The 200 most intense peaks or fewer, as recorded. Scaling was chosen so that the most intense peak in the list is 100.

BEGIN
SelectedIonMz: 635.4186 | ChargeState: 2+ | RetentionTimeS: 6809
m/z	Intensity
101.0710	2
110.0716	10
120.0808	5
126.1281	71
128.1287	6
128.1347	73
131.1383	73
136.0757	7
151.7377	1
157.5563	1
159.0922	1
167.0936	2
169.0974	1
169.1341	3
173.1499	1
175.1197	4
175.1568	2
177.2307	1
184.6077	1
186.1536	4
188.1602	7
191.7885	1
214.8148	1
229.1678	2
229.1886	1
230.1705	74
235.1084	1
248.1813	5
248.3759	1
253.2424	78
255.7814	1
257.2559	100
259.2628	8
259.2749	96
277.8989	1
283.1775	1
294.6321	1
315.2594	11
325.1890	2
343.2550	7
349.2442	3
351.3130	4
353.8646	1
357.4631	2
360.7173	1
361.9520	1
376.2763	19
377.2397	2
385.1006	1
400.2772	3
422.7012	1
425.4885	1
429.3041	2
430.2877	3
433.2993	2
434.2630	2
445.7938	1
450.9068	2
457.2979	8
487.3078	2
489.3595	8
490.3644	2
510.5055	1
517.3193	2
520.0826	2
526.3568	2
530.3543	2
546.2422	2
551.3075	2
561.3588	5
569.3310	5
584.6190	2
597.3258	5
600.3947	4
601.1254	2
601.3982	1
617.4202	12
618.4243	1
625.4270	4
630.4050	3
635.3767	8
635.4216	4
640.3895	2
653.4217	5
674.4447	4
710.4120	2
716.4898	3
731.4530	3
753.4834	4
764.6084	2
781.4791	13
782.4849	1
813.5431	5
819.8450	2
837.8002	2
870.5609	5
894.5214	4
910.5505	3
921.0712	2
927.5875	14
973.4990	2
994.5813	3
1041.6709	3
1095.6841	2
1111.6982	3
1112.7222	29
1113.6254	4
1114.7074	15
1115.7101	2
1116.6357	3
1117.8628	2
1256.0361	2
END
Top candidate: (+229.16)-LGGPVQLK(+229.16) [99%]
Precursor error: +0.3 ppm
Explained intensity: 46%
Neutral mass: 1268.823 Da
Peak identities: {"101.0710": "Q immonium", "126.1281": "reporter", "128.1287": "reporter", "128.1347": "reporter", "131.1383": "reporter", "230.1705": "cleaved tag", "315.2594": "a1", "343.2550": "b1", "376.2763": "y1", "400.2772": "b2", "429.3041": "a3", "457.2979": "b3", "489.3595": "y2", "490.3644": "y2 13C", "600.3947": "y3-NH3", "601.3982": "y3-NH3 13C", "617.4202": "y3", "618.4243": "y3 13C", "625.4270": "a5", "635.4216": "parent(2+)", "653.4217": "b5", "716.4898": "y4", "753.4834": "a6", "781.4791": "b6", "782.4849": "b6 13C", "813.5431": "y5", "870.5609": "y6", "910.5505": "y7-NH3", "927.5875": "y7"}

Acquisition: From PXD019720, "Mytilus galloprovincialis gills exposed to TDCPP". The sample was prepared from Mytilus galloprovincialis. Sample details: run type: fraction series; material: gills; mixed conditions: control, solvent control (acetone) and TDCPP 10 µg/L at 7 and 28 days; extract: high pH reversed-phase peptide fraction; fraction: fraction 7. The protein sample was treated with trypsin for digestion. Which instrument? LTQ Orbitrap Elite.